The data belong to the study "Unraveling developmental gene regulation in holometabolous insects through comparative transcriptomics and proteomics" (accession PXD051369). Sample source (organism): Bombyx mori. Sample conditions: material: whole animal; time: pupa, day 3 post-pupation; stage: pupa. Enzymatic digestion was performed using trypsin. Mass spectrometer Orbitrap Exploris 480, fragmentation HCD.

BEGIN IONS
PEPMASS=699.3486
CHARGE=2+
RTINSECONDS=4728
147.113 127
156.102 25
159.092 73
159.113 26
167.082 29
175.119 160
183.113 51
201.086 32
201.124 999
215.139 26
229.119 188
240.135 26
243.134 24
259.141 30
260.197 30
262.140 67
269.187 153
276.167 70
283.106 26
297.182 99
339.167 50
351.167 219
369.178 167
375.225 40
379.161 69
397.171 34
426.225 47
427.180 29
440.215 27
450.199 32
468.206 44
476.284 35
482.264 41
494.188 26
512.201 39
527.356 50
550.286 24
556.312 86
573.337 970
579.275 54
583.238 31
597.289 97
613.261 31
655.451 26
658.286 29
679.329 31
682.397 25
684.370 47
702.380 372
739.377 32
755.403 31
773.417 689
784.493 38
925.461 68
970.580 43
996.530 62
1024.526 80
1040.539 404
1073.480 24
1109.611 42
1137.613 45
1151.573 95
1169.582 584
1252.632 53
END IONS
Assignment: DLEN(-17.03)GLAEPSITR (confidence 75%)
Measured neutral mass: 1396.683 Da
Fragment matches: 175.119 y1, 201.086 internal AE, 201.124 a2, 215.139 internal IT, 229.119 b2, 243.134 internal LE, 259.141 y2-NH3, 276.167 y2, 339.167 internal N(-17.03)GLA, 397.171 internal LEN(-17.03)G, 476.284 y4, 494.188 b5-H2O, 512.201 b5, 556.312 y5-NH3, 573.337 y5, 684.370 y6-H2O, 702.380 y6, 755.403 y7-H2O, 773.417 y7, 1040.539 y10, 1151.573 y11-H2O, 1169.582 y11